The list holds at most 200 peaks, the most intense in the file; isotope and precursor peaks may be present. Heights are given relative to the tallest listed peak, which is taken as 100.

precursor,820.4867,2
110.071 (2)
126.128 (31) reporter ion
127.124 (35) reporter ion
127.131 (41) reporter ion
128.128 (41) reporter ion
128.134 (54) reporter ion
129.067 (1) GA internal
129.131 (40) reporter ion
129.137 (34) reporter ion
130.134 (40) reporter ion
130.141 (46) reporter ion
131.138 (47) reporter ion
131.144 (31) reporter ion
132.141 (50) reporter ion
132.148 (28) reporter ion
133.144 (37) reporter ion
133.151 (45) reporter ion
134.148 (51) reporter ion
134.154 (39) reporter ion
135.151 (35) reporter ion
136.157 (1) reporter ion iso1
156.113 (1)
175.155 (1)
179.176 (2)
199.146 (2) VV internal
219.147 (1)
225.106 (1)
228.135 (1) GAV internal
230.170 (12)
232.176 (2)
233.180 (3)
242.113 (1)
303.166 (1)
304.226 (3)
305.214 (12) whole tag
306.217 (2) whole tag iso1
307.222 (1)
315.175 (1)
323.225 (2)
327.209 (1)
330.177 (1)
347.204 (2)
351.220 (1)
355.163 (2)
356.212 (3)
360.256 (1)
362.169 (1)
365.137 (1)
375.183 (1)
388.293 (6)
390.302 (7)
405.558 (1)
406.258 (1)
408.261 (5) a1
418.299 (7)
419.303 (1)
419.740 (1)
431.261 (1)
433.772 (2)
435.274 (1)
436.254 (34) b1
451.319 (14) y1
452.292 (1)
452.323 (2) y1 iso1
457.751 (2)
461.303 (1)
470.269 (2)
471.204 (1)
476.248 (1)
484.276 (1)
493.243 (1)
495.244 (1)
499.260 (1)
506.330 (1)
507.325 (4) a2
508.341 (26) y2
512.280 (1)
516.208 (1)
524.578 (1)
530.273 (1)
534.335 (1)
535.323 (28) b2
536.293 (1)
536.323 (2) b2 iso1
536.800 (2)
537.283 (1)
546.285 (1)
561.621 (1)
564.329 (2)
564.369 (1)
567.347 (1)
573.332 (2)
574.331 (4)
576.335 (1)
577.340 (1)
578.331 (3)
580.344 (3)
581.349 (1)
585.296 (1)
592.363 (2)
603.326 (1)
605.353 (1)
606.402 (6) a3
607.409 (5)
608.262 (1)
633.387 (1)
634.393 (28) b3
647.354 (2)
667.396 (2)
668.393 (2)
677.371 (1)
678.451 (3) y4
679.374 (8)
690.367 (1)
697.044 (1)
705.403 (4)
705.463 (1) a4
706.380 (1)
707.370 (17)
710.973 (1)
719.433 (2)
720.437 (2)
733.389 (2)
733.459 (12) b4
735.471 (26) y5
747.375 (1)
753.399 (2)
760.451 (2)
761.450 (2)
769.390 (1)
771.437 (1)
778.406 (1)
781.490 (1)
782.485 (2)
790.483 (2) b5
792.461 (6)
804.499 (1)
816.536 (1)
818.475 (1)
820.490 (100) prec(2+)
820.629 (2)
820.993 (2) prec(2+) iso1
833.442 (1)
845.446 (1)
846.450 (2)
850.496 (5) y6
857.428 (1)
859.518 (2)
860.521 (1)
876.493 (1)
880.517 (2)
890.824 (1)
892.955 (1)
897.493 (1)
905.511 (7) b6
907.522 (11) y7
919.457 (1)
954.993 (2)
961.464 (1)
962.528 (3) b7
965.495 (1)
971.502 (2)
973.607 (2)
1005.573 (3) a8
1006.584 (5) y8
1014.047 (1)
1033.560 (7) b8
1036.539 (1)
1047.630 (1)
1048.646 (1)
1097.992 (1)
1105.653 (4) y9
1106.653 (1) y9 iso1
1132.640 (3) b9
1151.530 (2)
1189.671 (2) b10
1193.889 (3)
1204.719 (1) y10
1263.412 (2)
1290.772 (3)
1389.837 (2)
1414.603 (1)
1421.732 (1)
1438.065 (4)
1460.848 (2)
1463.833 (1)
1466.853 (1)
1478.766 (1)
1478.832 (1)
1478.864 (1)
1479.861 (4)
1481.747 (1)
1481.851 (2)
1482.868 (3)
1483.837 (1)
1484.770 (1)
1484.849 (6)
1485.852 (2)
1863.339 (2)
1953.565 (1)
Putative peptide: (tmtpro)-MVVVGN(deam)GAVGK(tmtpro)
Estimated probability: 0.99
Mods: a TMTpro tag on the N-terminus, deamidation on N6 and a TMTpro tag on K11
Formula: C60[13C]14H128N14[15N]4O20S
Intensity explained: 79%
Bonds covered: 10 of 10
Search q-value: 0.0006
Source protein: Ras-related protein Rab-23 (RAB23, Q9ULC3)
Position in protein: 12-22
Protein's organism: Homo sapiens
Observed mass: 1638.959 Da

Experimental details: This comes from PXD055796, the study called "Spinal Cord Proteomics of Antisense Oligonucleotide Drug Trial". Organism of origin: Homo sapiens. The sample: run type: fraction series; material: spinal cord tissue; extract: high-pH reversed-phase peptide fraction; fraction: 06. The proteins underwent trypsin digestion. The peptide ions were fragmented by HCD; the mass spectrometer was Orbitrap Astral.